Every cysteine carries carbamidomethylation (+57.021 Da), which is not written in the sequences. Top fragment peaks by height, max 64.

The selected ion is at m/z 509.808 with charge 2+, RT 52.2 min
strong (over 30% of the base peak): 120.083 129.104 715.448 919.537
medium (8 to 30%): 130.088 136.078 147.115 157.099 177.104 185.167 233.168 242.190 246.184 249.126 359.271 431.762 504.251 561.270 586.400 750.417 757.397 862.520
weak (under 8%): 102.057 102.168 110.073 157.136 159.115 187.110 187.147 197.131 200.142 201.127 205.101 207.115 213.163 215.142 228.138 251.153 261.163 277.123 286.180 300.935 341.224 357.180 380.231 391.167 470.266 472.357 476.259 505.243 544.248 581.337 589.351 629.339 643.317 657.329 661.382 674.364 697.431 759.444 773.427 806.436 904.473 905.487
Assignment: VGFENLIVK
How sure: 0.99
Mods: none; Formula: C48H79N11O13; Explained intensity: 72%; Cleavages seen: 8 of 8; From protein: HlyC/CorC family transporter (CKN69_08070, A0A2R7ZZD7); Observed mass: 1017.601 Da; Stretches of unproven order: none
Identified fragments: 147.12: y1; 246.18: y2; 359.27: y3; 472.36: y4; 586.40: y5; 715.45: y6; 862.52: y7; 431.76: y7++; 919.54: y8; 157.10: b2; 773.43: b7; 130.09: y1-NH3; 697.43: y6-H2O; 643.32: b6-NH3; 129.10: a2; 177.10: internal-GF-CO; 185.17: internal-IV-CO; 200.14: internal-NL-CO; 205.10: internal-GF; 213.16: internal-IV; 228.14: internal-NL; 249.13: internal-FE-CO; 277.12: internal-FE; 341.22: internal-NLI; 357.18: internal-ENL; 391.17: internal-FEN; 470.27: internal-ENLI; 504.25: internal-FENL; 102.06: imm E; 120.08: imm F

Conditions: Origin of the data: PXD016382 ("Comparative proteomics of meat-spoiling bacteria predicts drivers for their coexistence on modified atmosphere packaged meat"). Conditions of this sample: material: bacterial cells; medium: meat simulation medium; time: exponential growth phase. Cleaved with trypsin. Spectra from Q Exactive HF-X, fragmentation method HCD.